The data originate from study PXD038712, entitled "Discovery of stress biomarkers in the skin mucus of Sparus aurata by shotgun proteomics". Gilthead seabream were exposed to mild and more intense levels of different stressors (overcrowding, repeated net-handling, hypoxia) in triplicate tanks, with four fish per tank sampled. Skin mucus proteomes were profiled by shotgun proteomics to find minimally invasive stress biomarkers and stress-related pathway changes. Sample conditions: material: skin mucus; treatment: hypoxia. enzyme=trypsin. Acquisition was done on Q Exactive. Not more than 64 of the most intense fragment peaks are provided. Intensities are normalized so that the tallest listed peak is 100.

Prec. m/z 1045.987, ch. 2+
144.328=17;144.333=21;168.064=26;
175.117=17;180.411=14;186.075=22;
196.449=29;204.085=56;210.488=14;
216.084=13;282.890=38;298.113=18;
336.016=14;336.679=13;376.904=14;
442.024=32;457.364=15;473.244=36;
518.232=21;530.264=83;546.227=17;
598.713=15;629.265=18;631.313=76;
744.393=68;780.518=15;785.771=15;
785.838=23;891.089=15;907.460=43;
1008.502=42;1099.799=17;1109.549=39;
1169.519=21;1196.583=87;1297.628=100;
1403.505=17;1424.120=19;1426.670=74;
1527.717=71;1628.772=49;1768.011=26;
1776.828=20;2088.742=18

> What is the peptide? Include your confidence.
GGGGSFTTETSTTYITGPGGSR, 99%

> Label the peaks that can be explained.
175.12 [y1]; 298.11 [b5-H2O]; 473.24 [y5]; 530.26 [y6]; 546.23 [b7-H2O]; 631.31 [y7]; 744.39 [y8]; 907.46 [y9]; 1008.50 [y10]; 1109.55 [y11]; 1196.58 [y12]; 1297.63 [y13]; 1426.67 [y14]; 1527.72 [y15]; 1628.77 [y16]

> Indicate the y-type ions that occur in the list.
y1, y5, y6, y7, y8, y9, y10, y11, y12, y13, y14, y15 and y16.